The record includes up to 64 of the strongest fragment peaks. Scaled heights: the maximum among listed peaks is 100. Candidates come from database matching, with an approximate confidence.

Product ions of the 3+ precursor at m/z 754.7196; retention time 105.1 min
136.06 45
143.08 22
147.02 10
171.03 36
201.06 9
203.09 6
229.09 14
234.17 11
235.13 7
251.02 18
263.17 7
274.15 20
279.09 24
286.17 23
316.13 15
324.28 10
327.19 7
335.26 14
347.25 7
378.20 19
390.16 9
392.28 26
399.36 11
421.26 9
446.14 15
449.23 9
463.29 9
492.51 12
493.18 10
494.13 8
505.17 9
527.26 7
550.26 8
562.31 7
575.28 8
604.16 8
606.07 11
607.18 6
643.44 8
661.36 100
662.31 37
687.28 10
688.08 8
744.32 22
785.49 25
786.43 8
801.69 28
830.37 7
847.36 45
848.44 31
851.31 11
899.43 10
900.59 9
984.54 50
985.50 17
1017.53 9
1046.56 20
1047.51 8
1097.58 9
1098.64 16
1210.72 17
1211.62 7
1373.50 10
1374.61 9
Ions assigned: {"imm(Y)": 136.06, "y1": 147.02, "b2": 171.03, "y2": 234.17, "y3": 335.26, "b4": 399.36, "b5": 562.31, "y11^2+": 606.07, "y7 or b6": 661.36, "y12^2+": 687.28, "y13^2+": 744.32, "b13^2+ or y14^2+": 801.69, "y8-NH3": 830.37, "y8": 847.36, "y8 isotope": 848.44, "y15^2+": 851.31, "y9": 984.54, "y9 isotope": 985.50, "y18^2+": 1046.56, "y10": 1097.58, "y11": 1210.72, "y11 isotope": 1211.62}
Best match: LGLDYVDLYLIHWPGGDTSK (confidence 0.99)
Modifications: none
Elemental formula: C106H156N24O31
Calculated mass: 2261.1368 Da
Precursor mass error: +0.1 ppm
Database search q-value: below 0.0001
From protein: Aldo-keto reductase MSMEG_2407/MSMEI_2346 (MSMEG_2407, A0QV09)
Protein's organism: Mycolicibacterium smegmatis

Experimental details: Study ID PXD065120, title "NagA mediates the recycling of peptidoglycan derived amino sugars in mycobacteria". Sampled organism(s): Mycolicibacterium smegmatis. The sample: material: whole cells; medium: Middlebrook 7H9; time: mid-exponential phase (OD600 0.8); genotype: nagA deletion mutant. Digestion protease: trypsin. The instrument was Orbitrap Fusion. Fragment m/z values are accurate only to about 0.5.